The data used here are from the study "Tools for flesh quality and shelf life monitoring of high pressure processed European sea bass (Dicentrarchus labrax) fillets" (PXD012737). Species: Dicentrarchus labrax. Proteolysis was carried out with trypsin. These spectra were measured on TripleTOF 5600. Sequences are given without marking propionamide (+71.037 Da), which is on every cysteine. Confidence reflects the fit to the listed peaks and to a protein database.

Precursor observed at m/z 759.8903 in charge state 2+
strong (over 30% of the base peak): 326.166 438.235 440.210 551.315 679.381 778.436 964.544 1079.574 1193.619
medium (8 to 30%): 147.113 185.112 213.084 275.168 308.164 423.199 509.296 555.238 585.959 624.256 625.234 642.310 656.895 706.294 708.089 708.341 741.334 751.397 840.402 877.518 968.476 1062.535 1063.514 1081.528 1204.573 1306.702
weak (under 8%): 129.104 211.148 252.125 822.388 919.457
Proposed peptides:
  DPLNDSVVQLYQK: 99%
Formula: C67H107N17O23; Calculated monoisotopic mass: 1517.7726 Da; Mass error: -4.3 ppm; Measured neutral mass: 1517.766 Da
Fragment assignments:
y1: 147.113
y2: 275.168
y3: 438.235
y4: 551.315
y5: 679.381
y6: 778.436
y7: 877.518
y8: 964.544
y9: 1079.574
y10: 1193.619
y11: 1306.702
b2: 213.084
b3: 326.166
b4: 440.210
b5: 555.238
b7: 741.334
b8: 840.402
b9: 968.476
y9-NH3: 1062.535
b3-H2O: 308.164
b6-H2O: 624.256
b6-NH3: 625.234
b8-H2O: 822.388